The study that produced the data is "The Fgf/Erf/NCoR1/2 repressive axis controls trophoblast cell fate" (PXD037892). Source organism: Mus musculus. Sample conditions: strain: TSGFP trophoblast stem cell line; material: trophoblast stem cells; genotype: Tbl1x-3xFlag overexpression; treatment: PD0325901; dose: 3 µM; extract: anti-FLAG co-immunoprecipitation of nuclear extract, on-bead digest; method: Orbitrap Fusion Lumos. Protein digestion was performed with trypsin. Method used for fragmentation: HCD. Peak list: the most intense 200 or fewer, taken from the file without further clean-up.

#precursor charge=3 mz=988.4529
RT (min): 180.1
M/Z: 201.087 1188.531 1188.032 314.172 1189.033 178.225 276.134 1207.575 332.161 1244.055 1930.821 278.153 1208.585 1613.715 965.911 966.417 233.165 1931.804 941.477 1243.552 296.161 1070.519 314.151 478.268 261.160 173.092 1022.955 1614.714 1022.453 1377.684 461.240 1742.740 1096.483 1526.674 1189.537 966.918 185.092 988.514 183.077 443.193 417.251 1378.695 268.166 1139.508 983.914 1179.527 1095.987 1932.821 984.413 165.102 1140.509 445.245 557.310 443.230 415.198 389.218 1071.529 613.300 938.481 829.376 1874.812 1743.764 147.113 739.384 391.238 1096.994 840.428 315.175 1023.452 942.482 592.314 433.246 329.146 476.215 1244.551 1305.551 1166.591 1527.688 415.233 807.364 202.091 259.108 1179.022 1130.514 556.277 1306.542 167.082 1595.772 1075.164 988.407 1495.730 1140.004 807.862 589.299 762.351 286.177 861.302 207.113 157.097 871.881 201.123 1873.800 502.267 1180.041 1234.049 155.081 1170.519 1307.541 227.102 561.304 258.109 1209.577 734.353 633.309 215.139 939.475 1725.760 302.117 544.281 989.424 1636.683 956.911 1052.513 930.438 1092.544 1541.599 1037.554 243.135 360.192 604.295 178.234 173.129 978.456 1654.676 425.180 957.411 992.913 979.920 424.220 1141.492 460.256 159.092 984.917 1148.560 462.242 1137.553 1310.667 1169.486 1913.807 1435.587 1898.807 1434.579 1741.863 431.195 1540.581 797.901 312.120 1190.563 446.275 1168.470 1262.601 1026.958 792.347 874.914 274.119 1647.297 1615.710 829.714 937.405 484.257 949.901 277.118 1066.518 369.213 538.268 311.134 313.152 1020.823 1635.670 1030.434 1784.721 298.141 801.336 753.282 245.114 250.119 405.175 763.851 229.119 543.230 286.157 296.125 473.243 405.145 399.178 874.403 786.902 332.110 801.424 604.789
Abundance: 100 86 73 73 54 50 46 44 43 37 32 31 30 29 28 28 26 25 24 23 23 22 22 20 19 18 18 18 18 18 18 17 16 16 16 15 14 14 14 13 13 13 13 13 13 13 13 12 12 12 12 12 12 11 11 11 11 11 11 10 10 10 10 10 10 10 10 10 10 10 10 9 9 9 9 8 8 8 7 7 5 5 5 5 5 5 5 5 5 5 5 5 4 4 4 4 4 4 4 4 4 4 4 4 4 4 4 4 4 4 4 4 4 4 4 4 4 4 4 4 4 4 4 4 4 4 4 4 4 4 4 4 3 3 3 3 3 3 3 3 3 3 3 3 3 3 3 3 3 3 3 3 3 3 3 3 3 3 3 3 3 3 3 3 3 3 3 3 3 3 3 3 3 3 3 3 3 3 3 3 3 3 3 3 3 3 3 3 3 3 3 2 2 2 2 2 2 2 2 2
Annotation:
y1 +K 147.113
y2 +M 278.153
y3 +I 391.238
y4 +S 478.268
y5 +N 592.314
y6 +F 739.384
y7 +T 840.428
y8 +T 941.477
y9 +E 1070.519
y10 +H 1207.575
y10(2+) 604.295
y12 +GI 1377.684
y13 +C[Methylthio] 1526.674
y13(2+) 763.851
y14 +S 1613.715
y14(2+) 807.364
y15 +E 1742.740
y15(2+) 871.881
y16 +M 1873.800
y16(2+) 937.405
y17 +G 1930.821
y17(2+) 965.911
y18(2+) +L 1022.453
y19(2+) +F 1095.987
y20(2+) +S 1139.508
y21(2+) +P 1188.032
b2 +EA 201.087
b3 +L 314.172
b4 +F 461.240
b5 +Q 589.299
b22(2+) 1243.552
y4-H2O 460.256
y9-H2O 1052.513
y10-NH3 1190.563
y17-NH3 1913.807
y17-H2O(2+) 956.911
y21-H2O(2+) 1179.022
y21-NH3(2+) 1179.527
b2-H2O 183.077
b3-H2O 296.161
b4-H2O 443.230
a2 173.092
a3 286.177
a4 433.246
a5 561.304
int. PS-CO 157.097
int. PS-H2O 167.082
int. SI-CO 173.129
int. PS 185.092
int. SI 201.123
int. LF-CO 233.165
int. LF 261.160
int. FQ 276.134
int. QPS 313.152
int. PSF-H2O 314.151
int. PSF 332.161
int. LFQ 389.218
int. GMES 405.145
int. LGME 431.195
int. PSFL 445.245
int. PSFLG 502.267
int. PSFLGM 633.309
b2 13C 202.091
b3 13C 315.175
b4 13C 462.242
y14(2+) 13C 807.862
y8 13C 942.482
y17-H2O(2+) 13C 957.411
y17(2+) 13C 966.417
y17(2+) 13C2 966.918
y18(2+) 13C 1022.955
y18(2+) 13C2 1023.452
y9 13C 1071.529
y19(2+) 13C 1096.483
y20(2+) 13C 1140.004
y20(2+) 13C2 1140.509
y21(2+) 13C 1188.531
y21(2+) 13C2 1189.033
y21(2+) 13C3 1189.537
y10 13C 1208.585
b22(2+) 13C 1244.055
b22(2+) 13C2 1244.551
y12 13C 1378.695
y13 13C 1527.688
y14 13C 1614.714
y14 13C2 1615.710
Putative IDs:
1. EALFQPSFLGMESC[Methylthio]GIHETTFNSIMK (near certain, 99%)
Modified residues: methylthio (MMTS) blocking on C14
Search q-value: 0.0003
Residues the ladder does not order: E1-A2, G15-I16